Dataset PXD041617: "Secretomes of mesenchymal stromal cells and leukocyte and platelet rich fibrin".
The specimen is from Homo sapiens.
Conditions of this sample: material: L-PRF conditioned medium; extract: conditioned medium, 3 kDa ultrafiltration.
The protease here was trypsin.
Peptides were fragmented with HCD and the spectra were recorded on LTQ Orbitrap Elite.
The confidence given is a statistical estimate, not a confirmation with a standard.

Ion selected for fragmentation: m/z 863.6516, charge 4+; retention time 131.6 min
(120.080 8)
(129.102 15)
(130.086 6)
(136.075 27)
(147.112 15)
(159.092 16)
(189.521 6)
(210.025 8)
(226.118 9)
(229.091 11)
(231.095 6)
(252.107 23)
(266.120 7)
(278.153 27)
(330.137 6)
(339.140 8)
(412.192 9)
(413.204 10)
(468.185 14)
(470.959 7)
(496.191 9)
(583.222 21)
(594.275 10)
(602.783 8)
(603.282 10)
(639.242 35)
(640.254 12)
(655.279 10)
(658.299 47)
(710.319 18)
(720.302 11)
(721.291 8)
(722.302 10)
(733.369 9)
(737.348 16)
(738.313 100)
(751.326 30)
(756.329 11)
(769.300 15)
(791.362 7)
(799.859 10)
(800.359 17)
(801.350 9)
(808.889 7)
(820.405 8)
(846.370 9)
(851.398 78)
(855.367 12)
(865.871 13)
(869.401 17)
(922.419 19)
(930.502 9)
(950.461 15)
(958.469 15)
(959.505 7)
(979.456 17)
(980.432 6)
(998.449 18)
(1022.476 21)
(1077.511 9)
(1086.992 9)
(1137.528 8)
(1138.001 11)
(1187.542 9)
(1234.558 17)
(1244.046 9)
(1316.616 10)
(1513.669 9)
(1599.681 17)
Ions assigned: imm(F) 120.080, y1-H2O 129.102, y1-NH3 130.086, imm(Y) 136.075, y1 147.112, int. NN 229.091, int. TE 231.095, b2 252.107, y2 278.153, int. NNT 330.137, b3 339.140, y10 3+ 412.192, b4 468.185, b7 639.242, y5 655.279, a8 710.319, b8-H2O 720.302, b8-NH3 721.291, b8 738.313, y6 756.329, y13-H2O 2+ 791.362, y13 2+ 800.359, b9 851.398, y14 2+ 865.871, y7 869.401, y15 2+ 922.419, b10 950.461, y8-H2O 980.432, y8 998.449, y17 2+ 1022.476, y18 2+ 1086.992, y19 2+ 1137.528, y10 1234.558, y13 1599.681
Call: NHSEGGGVIVNNTESILMSYDHVELTFN[Deamidated]DMK - fairly high, 95%
PTMs: deamidation on N28
Chemical formula: C147H227N39O53S2
Mass error: +1.9 ppm
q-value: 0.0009
Neutral mass: 3450.577 Da